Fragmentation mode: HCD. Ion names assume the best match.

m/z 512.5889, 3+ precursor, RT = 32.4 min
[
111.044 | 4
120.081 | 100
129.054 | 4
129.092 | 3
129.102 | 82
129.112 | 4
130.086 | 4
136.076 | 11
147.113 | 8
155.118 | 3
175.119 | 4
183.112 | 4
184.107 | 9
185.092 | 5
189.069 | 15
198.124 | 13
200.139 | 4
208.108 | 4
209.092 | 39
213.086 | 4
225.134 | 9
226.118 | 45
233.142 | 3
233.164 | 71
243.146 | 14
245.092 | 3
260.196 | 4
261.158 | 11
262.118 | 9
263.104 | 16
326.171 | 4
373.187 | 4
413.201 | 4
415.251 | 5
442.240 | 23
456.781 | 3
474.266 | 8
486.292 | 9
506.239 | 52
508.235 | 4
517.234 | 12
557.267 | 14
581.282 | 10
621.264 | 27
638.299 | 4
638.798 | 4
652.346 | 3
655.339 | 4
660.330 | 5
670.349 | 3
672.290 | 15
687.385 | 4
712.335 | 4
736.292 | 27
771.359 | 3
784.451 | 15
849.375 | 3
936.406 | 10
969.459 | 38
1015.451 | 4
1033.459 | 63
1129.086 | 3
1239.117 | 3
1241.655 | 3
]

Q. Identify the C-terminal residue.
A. Methionine [M].

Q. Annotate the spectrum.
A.
immonium F: 120.081
immonium R: 129.112
PS internal: 185.092
a2: 233.164
b2-H2O: 243.146
b2: 261.158
FN internal: 262.118
y2: 263.104
PSID internal: 413.201
y4-CH4SO: 442.240
y4: 506.239
y9-H2O^2: 508.235
y9^2: 517.234
y5-CH4SO: 557.267
y10^2: 581.282
y5: 621.264
y11^2: 638.299
y11^2 13C: 638.798
b6-NH3: 670.349
y6-CH4SO: 672.290
b6: 687.385
y6: 736.292
y7: 849.375
y8: 936.406
y9-CH4SO: 969.459
y9-H2O: 1015.451
y9: 1033.459

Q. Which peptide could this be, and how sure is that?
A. LFNKPSIDDSRPM[Oxidation]
P(correct): 99%